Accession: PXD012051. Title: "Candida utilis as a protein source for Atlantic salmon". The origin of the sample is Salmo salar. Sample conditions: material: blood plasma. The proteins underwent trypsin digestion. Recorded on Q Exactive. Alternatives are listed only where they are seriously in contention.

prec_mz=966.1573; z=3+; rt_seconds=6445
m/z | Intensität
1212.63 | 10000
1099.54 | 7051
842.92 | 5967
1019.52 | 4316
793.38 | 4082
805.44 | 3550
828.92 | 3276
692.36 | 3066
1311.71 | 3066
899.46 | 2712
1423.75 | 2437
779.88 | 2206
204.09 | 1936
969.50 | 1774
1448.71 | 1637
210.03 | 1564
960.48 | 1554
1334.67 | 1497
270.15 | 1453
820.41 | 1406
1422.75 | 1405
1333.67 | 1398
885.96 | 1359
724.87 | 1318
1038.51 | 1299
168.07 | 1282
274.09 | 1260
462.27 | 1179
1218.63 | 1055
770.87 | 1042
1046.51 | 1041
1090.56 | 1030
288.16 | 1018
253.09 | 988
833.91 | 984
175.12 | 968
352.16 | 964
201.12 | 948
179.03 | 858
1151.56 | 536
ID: SSLFVDRVDAKDDHVLMYLTELSSR (99%)
Modified residues: none
Calculated monoisotopic mass: 2895.4437 Da
Error: +2.2 ppm
Intensity explained: 73%
Backbone bonds with an ion: 13 of 24
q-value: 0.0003
Measured neutral mass: 2895.450 Da
Order taken from the database: S1-L3, F4-D9, M17-Y18, T20-E21, L22-S24
Peak assignments: y10 = 1212.63, y9 = 1099.54, b15^2 = 842.92, b9 = 1019.52, b14^2 = 793.38, y7 = 805.44, y6 = 692.36, y11 = 1311.71, b16^2 = 899.46, b13 = 1448.71, p-NH3^3 = 960.48, b12+i = 1334.67, b3-H2O = 270.15, b12 = 1333.67, y12^2 = 724.87, y4 = 462.27, b11 = 1218.63, b18^2 = 1046.51, b10 = 1090.56, b3 = 288.16, internal-DH = 253.09, b15-H2O^2 = 833.91, y1 = 175.12, internal-DHV = 352.16, internal-SL = 201.12